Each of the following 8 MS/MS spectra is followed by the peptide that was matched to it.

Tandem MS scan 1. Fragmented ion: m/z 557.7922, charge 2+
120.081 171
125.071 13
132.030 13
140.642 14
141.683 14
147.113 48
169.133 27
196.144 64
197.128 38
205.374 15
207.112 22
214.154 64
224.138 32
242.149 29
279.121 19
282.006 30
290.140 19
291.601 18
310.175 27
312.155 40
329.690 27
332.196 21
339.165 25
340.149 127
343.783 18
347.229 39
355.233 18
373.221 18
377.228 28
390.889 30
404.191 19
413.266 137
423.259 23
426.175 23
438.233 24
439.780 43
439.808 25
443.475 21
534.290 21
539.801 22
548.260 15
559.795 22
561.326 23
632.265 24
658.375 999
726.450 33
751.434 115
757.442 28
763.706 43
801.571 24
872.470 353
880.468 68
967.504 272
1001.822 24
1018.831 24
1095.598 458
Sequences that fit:
1) FSESLQLYK (0.99)
Molecular formula: C52H79N11O16
Cleavages seen: 6 of 8
Labelled peaks:
147.113: y1
310.175: y2
423.259: y3
751.434: y6
880.468: y7
967.504: y8
534.290: y4-NH3
207.112: a2
120.081: F immonium

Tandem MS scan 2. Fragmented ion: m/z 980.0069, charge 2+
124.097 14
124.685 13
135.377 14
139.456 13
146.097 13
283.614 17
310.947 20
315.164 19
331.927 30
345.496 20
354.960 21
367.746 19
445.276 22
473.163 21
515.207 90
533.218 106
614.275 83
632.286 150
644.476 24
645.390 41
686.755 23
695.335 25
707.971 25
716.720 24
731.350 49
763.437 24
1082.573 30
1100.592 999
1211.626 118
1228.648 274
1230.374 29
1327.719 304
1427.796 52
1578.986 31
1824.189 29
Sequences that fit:
1) DTTGSAVVQPDAATSIQVAK (0.90)
Molecular formula: C82H139N23O32
Cleavages seen: 6 of 19
Labelled peaks:
445.276: y4
645.390: y6
1100.592: y11
1228.648: y12
1327.719: y13
533.218: b6
632.286: b7
731.350: b8
1082.573: y11-H2O
1211.626: y12-NH3
515.207: b6-H2O
614.275: b7-H2O
315.164: internal-GSAV

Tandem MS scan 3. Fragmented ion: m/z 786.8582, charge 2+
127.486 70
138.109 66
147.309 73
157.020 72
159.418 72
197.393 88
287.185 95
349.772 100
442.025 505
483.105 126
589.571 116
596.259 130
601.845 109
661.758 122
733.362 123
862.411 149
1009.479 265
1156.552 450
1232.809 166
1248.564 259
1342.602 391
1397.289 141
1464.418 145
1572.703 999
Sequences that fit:
1) TEGEFFEAEKEEK (0.90)
Molecular formula: C69H101N15O27
Cleavages seen: 5 of 12
Labelled peaks:
733.362: y6
862.411: y7
1009.479: y8
1156.552: y9
1342.602: y11
1572.703: parent

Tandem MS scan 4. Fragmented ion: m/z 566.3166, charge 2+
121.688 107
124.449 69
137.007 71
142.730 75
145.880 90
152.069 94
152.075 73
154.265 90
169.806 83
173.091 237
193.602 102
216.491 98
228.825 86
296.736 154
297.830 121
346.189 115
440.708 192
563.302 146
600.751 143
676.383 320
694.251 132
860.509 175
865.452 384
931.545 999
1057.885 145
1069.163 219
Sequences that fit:
1) AEAALISELSK (0.90)
Molecular formula: C49H86N12O18
Cleavages seen: 4 of 10
Labelled peaks:
563.302: y5
676.383: y6
860.509: y8
931.545: y9
173.091: a2

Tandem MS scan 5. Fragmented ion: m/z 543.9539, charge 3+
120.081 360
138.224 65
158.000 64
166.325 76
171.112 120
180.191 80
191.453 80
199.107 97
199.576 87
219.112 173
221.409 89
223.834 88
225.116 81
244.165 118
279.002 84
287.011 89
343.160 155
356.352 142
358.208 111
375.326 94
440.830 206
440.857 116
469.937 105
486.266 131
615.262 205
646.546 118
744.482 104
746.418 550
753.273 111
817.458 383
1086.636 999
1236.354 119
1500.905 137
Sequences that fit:
1) EEINEVVAFLQNPK (0.90)
Molecular formula: C73H116N18O24
Cleavages seen: 6 of 13
Labelled peaks:
244.165: y2
358.208: y3
486.266: y4
746.418: y6
817.458: y7
615.262: b5
343.160: internal-NEV
120.081: F immonium

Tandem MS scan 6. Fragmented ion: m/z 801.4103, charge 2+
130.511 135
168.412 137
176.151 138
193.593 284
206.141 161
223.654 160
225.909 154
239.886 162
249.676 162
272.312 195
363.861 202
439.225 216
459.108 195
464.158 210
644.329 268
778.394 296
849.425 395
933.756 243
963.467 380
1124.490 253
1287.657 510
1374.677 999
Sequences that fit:
1) VQSPNLNATSGDASLK (0.90)
Molecular formula: C66H112N20O26
Cleavages seen: 5 of 15
Labelled peaks:
778.394: y8
849.425: y9
963.467: y10
1287.657: y13
644.329: y13++
1374.677: y14
439.225: internal-PNLN

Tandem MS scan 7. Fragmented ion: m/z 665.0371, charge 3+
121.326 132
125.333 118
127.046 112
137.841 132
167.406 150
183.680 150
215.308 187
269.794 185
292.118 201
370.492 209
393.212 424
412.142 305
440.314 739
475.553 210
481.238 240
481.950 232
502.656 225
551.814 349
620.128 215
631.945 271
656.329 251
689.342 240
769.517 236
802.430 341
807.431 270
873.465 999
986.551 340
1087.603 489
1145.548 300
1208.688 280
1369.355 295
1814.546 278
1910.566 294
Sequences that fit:
1) QPIAVPSNVTIALEGQDLK (0.90)
Molecular formula: C88H149N23O29
Cleavages seen: 6 of 18
Labelled peaks:
689.342: y6
802.430: y7
873.465: y8
986.551: y9
1087.603: y10
807.431: b8
393.212: b4-NH3

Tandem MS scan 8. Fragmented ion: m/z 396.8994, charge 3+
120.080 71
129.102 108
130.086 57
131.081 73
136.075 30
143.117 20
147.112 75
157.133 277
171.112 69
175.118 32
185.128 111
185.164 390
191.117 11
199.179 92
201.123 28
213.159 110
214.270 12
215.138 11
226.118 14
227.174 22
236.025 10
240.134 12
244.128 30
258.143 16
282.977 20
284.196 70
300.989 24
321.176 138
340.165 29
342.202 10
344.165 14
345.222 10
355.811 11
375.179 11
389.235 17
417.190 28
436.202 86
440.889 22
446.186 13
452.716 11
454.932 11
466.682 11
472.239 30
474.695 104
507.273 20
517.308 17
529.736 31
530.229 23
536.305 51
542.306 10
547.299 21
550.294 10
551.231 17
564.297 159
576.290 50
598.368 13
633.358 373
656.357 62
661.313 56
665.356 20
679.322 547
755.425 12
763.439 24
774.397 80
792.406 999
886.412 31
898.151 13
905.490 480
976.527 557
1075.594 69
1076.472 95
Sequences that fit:
1) LVALIDKDSSK (0.99)
Molecular formula: C52H93N13O18
Cleavages seen: 9 of 10
Labelled peaks:
147.112: y1
321.176: y3
436.202: y4
564.297: y5
679.322: y6
340.165: y6++
792.406: y7
905.490: y8
976.527: y9
1075.594: y10
213.159: b2
284.196: b3
129.102: y1-H2O
130.086: y1-NH3
661.313: y6-H2O
774.397: y7-H2O
185.164: a2
143.117: internal-VA-CO
157.133: internal-AL-CO
171.112: internal-VA
185.128: internal-AL
199.179: internal-LI-CO
227.174: internal-LI
244.128: internal-DK
342.202: internal-LID
446.186: internal-DKDS
472.239: internal-IDKD

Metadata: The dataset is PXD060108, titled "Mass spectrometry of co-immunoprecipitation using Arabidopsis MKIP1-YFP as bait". Derived from Arabidopsis thaliana. Soluble leaf proteins immunoprecipitated with anti-YFP µMACS beads; TCA precipitation, microwave trypsin digestion, optional Phoenix cleanup; nanoAcquity C18 90-min gradient, Q Exactive DDA top12 HCD; MaxQuant. Digestion of the proteins employed trypsin. Spectra were acquired on Q Exactive. Fragments with a clear isotope pattern were recalculated as singly charged ions.